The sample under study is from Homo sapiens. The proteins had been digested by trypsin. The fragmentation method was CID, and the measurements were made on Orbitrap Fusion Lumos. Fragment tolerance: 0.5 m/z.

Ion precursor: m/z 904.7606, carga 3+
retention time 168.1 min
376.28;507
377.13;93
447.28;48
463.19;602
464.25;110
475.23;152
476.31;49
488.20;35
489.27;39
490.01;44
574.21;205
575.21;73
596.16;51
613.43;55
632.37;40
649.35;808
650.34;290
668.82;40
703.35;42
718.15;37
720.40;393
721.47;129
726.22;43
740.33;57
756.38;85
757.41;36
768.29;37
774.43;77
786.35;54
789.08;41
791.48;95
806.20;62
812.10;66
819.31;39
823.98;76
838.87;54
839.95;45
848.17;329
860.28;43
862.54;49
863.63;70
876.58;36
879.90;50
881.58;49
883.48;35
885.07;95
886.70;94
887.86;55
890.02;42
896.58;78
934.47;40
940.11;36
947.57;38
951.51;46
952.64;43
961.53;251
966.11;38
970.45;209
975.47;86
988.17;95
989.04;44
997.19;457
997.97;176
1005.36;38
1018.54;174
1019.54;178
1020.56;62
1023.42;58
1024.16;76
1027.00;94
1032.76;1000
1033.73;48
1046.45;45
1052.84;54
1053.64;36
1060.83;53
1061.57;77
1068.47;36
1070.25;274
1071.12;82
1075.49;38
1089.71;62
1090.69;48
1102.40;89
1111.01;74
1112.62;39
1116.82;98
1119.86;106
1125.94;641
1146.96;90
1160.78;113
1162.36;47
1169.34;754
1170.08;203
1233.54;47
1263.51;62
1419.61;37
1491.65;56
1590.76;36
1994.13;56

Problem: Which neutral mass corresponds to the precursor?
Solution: A neutral mass of 2711.260 Da follows from (m/z − 1.00728) × 3.

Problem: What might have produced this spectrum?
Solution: DYPVVSIEDPFDQDDWAAWSK[TMT6plex] (prob. 99%)

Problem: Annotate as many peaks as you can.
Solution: y1+ at 376.28; y1+ iso1 at 377.13; a4+ at 447.28; y2+ at 463.19; y2+ iso1 at 464.25; b4+ at 475.23; b4+ iso1 at 476.31; y6++ at 489.27; b5+ at 574.21; b5+ iso1 at 575.21; y3+ at 649.35; y3+ iso1 at 650.34; y4+ at 720.40; y4+ iso1 at 721.47; b7-H2O+ at 756.38; b7-H2O+ iso1 at 757.41; y5+ at 791.48; y12++ at 848.17; b16++ at 961.53; b17-H2O++ at 988.17; b17++ at 997.19; b9+ at 1018.54; b18-H2O++ at 1023.42; b18++ at 1032.76; y16++ at 1070.25; y17++ at 1119.86; b19++ at 1125.94; y18++ or b20++ at 1169.34

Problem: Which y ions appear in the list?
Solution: y1, y2, y3, y4, y5, y6, y12, y16 and y17.

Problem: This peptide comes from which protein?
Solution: Gamma-enolase (ENO2, P09104), residues 286 to 306.

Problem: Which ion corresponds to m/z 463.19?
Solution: m/z 463.19 is due to y2+, that is, the last 2 residues (SK), charge 1+.

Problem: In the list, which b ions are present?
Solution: b4, b5, b9, b16, b17, b18 and b19.